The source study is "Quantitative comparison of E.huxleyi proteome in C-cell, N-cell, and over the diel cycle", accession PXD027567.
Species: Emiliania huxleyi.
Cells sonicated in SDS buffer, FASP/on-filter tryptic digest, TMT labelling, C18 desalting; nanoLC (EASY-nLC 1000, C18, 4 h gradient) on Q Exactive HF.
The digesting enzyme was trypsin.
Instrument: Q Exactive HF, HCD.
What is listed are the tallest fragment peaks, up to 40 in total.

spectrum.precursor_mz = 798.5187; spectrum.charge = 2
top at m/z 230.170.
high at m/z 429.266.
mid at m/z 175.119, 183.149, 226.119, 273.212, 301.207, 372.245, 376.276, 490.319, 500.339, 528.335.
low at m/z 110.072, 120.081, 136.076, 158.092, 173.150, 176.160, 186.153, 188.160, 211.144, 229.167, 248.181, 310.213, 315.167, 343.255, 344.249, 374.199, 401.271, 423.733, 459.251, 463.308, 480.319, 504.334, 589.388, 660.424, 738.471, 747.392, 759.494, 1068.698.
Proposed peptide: (tmt)-AAGVPIVVAVNK(tmt) (99%)
PTMs: a TMT 6/10/11-plex tag on the N-terminus and a TMT 6/10/11-plex tag on K12 | Chemical formula: C68[13C]8H132N16[15N]2O18 | Calculated mass: 1595.0176 Da | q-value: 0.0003
Peak assignments: {"183.149": "internal PI-CO", "211.144": "internal PI", "230.170": "tag ion", "273.212": "a1", "301.207": "b1", "310.213": "internal VPI", "344.249": "a2", "372.245": "b2", "376.276": "y1", "401.271": "a3", "429.266": "b3", "480.319": "internal PIVVA", "490.319": "y2", "500.339": "a4", "528.335": "b4", "589.388": "y3", "660.424": "y4", "738.471": "b6", "759.494": "y5", "1068.698": "y8"}